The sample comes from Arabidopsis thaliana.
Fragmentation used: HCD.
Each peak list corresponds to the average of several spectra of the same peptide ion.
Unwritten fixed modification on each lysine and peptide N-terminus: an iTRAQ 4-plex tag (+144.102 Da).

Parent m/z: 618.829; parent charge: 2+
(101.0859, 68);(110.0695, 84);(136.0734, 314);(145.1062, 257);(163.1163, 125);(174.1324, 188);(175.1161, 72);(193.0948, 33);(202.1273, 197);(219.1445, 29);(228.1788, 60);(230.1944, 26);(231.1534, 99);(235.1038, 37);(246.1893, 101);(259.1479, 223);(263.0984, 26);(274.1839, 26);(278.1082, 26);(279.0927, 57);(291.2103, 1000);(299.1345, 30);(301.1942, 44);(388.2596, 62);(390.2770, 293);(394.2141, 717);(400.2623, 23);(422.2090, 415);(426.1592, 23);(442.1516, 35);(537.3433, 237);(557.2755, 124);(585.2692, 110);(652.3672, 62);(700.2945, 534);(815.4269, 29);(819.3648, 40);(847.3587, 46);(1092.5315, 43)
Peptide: GGYYDFVK (very high)
Modifications: only the fixed ones
Calculated monoisotopic mass: 1235.6430 Da
Matched intensity: 86%
From protein: Beta carbonic anhydrase 1, chloroplastic (BCA1, P27140)
Protein positions: 311-318
Fragment matches: Y immonium at 136.0734; intact tag at 145.1062; a1 at 174.1324; b1 at 202.1273; a2 at 231.1534; internal-DF-CO at 235.1038; b2 at 259.1479; internal-DF at 263.0984; y1-NH3 at 274.1839; internal-YD at 279.0927; y1 at 291.2103; y2 at 390.2770; a3 at 394.2141; b3 at 422.2090; internal-YDF at 426.1592; internal-YYD at 442.1516; y3 at 537.3433; a4 at 557.2755; b4 at 585.2692; y4 at 652.3672; b5 at 700.2945; y5 at 815.4269; a6 at 819.3648; b6 at 847.3587